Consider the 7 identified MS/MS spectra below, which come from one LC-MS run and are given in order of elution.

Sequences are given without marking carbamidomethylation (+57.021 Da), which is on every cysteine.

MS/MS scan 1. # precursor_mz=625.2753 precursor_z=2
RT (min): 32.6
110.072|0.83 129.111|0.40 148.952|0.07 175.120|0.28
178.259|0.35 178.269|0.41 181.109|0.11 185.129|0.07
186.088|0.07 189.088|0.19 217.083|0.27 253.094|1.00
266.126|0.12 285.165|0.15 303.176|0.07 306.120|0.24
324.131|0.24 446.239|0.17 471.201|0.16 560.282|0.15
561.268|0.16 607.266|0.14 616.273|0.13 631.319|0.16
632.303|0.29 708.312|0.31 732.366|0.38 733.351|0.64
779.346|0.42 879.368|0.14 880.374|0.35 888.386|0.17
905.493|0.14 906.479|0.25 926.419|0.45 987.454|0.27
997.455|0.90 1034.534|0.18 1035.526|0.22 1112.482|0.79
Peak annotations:
175.120  y1
607.266  y5
708.312  y6
779.346  y7
926.419  y8
997.455  y9
1112.482  y10
253.094  b2
324.131  b3
471.201  b4
306.120  b3-18
616.273  parent-18^2+
110.072  H immonium
Potential peptides:
#1 HDAFATACNSR [99%]
Modifications: only the fixed ones
Elemental formula: C50H76N18O18S
Protein's organism: Rhizobium etli

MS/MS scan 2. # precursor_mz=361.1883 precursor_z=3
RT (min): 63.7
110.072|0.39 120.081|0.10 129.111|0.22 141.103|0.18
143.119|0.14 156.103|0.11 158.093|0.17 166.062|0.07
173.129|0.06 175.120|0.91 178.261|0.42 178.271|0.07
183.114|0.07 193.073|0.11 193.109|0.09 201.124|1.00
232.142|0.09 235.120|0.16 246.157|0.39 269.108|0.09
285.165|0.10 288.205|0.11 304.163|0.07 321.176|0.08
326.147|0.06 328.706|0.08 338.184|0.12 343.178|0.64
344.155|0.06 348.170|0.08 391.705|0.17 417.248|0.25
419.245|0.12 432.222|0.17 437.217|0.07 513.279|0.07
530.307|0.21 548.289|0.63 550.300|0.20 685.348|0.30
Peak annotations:
175.120  y1
304.163  y2
417.248  y3
548.289  y4
685.348  y5
343.178  y5^2+
391.705  y6^2+
158.093  y1-17
201.124  a2
235.120  internal PH
269.108  internal HM
419.245  internal IAPH
110.072  H immonium
Potential peptides:
#1 DIAPHMIER [99%]
Modifications: none
Elemental formula: C46H76N14O14S
Protein's organism: Rhizobium etli

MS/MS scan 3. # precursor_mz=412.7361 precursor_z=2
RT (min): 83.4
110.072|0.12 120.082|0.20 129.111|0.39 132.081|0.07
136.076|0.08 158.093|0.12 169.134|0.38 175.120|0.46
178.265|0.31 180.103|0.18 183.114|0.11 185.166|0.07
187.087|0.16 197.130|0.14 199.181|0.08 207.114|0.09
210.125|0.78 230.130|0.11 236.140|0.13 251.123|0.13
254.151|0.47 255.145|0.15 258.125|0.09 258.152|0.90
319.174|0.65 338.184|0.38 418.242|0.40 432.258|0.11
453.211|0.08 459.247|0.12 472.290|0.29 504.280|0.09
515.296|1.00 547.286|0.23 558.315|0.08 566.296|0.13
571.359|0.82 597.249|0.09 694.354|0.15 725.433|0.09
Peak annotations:
175.120  y1
319.174  y3
418.242  y4
515.296  y5
258.152  y5^2+
158.093  y1-17
183.114  a2
254.151  internal PVG
Potential peptides:
#1 [Gln->pyro-Glu]-QVVPVGSR [98%]
Modifications: cyclisation to pyroglutamate on the N-terminus
Elemental formula: C36H61N11O11
Protein's organism: Rhizobium etli

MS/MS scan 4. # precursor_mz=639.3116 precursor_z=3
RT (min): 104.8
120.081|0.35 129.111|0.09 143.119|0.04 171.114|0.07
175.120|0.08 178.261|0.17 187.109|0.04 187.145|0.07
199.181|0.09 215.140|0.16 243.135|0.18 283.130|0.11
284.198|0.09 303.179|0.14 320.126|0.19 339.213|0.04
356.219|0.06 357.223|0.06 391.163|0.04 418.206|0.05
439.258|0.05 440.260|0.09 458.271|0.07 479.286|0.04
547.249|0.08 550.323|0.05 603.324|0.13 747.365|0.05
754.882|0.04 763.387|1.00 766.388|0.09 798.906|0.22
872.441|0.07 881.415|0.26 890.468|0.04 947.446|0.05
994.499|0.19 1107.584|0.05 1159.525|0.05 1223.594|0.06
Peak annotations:
175.120  y1
303.179  y3
418.206  y4
547.249  y5
747.365  y7
947.446  y9
1159.525  y11
763.387  y14^2+
798.906  y15^2+
872.441  y16^2+
320.126  b3
391.163  b4
215.140  internal LE-28
243.135  internal LE
120.081  F immonium
Potential peptides:
#1 GDFAPLRPDEASLEDGAR [99%]
Modifications: none
Elemental formula: C81H126N24O30
Protein's organism: Rhizobium etli

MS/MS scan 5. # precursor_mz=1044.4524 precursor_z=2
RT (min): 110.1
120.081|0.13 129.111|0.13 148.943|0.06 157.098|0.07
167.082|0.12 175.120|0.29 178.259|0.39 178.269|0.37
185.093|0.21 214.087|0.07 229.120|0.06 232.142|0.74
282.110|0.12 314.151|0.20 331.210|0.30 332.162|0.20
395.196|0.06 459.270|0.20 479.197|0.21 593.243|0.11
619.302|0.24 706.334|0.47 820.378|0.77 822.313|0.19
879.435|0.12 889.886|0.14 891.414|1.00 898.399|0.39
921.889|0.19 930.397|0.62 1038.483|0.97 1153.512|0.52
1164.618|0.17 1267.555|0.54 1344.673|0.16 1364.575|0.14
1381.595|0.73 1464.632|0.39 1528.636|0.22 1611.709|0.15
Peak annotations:
175.120  y1
232.142  y2
331.210  y3
459.270  y4
619.302  y5
706.334  y6
820.378  y7
891.414  y8
1038.483  y9
1153.512  y10
1267.555  y11
1381.595  y12
1528.636  y13
930.397  y16^2+
229.120  b2
1464.632  y13-64
1611.709  y14-64
898.399  y16-64^2+
921.889  y16-17^2+
395.196  b4-18
1364.575  b12-18
157.098  internal VG
167.082  internal PS-18
185.093  internal PS
314.151  internal PSF-18
332.162  internal PSF
479.197  internal PSFM[Oxidation]
593.243  internal PSFM[Oxidation]N
120.081  F immonium
Potential peptides:
#1 LDPSFM[Oxidation]NNDFANSCQVGR [99%]
Modifications: oxidation on M6
Elemental formula: C86H130N26O31S2
Protein's organism: Rhizobium etli

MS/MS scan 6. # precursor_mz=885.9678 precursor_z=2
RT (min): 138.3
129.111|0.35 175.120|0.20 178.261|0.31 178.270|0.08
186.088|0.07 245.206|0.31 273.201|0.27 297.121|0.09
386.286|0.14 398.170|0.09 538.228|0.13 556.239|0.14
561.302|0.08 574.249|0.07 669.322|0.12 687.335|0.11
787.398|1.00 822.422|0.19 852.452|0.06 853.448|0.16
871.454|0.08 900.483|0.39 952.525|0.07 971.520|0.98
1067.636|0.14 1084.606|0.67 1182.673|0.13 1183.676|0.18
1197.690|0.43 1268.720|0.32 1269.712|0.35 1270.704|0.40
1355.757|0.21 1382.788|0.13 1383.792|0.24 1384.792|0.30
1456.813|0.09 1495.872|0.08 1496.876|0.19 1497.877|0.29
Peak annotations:
175.120  y1
561.302  y5
787.398  y7
900.483  y8
971.520  y9
1084.606  y10
1197.690  y11
1268.720  y12
1355.757  y13
1456.813  y14
574.249  b6
687.335  b7
871.454  b9
297.121  b3-18
398.170  b4-18
556.239  b6-18
669.322  b7-18
853.448  b9-18
186.088  internal GQ
Potential peptides:
#1 EGQTSALIAIPESVAER [99%]
Modifications: none
Elemental formula: C75H127N21O28
Protein's organism: Rhizobium etli

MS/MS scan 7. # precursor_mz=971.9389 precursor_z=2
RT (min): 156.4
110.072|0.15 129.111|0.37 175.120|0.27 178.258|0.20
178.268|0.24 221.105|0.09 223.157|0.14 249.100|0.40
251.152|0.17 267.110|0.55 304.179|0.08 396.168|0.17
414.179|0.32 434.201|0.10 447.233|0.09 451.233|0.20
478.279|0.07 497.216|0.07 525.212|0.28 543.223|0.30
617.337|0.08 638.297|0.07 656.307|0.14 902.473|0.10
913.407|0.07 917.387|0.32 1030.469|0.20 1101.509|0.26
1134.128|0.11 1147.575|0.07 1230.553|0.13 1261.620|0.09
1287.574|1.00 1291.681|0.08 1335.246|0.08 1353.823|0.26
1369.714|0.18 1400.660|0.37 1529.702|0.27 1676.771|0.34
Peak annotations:
175.120  y1
451.233  y3
917.387  y7
1030.469  y8
1101.509  y9
1230.553  y10
1287.574  y11
1400.660  y12
1529.702  y13
1676.771  y14
267.110  b2
414.179  b3
543.223  b4
656.307  b5
913.407  b8
434.201  y3-17
249.100  b2-18
396.168  b3-18
525.212  b4-18
638.297  b5-18
110.072  H immonium
Potential peptides:
#1 EHFEIGEALGYMDFER [99%]
Modifications: none
Elemental formula: C87H123N21O28S
Protein's organism: Rhizobium etli

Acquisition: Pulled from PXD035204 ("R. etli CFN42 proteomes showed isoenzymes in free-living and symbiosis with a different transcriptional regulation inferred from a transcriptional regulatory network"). Sample from Rhizobium etli CFN 42. Cells lysed in urea/CHAPS, reduced, alkylated with IAA, ethanol-precipitated, lysines chemically acetylated, trypsin-digested, SDC removed; nano-LC-MS/MS on Orbitrap, MaxQuant label-free identification. The sample: strain: CFN42; material: bacteroids from root nodules; setting: symbiosis with Phaseolus vulgaris; time: 18 days post-inoculation. The proteins had been digested by trypsin. Spectra from LTQ, fragmentation method HCD.